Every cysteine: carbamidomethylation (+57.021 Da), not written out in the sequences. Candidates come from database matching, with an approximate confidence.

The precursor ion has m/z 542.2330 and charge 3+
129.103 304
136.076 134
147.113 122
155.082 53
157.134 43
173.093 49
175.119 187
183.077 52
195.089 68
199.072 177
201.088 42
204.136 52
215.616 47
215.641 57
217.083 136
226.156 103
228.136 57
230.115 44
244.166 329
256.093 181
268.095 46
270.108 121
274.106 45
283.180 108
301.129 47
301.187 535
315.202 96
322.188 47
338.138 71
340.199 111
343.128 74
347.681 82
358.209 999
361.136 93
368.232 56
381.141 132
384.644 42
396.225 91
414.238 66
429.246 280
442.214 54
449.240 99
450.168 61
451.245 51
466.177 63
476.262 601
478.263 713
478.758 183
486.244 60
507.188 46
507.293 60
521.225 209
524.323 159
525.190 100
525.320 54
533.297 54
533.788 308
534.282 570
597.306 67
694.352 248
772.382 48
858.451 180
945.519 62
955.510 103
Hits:
#1 YHGHSM[Oxidation]SDPGTTYR, probability 90%
Theoretical neutral mass: 1623.6736 Da
Cleavages seen: 4 of 13
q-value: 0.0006
Protein: pyruvate dehydrogenase (acetyl-transferring) (Pyruvate, D7FIP4)
Position in protein: 241-254
Protein's organism: Ectocarpus siliculosus
Annotated peaks:
Y immonium: 136.076
y_1+: 175.119
b_2+: 301.129
y_6++: 347.681
b_8++: 466.177
y_5+: 597.306
y_6+: 694.352

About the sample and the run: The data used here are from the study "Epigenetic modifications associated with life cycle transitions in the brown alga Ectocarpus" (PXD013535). This one is from Ectocarpus siliculosus. Recorded for this sample: strain: Ec32; material: histones from isolated nuclei; extract: acid-extracted histones, SDS-PAGE gel band, protease digest. Proteins were proteolysed with trypsin. The spectra come from Q Exactive HF-X, and fragmentation was by HCD.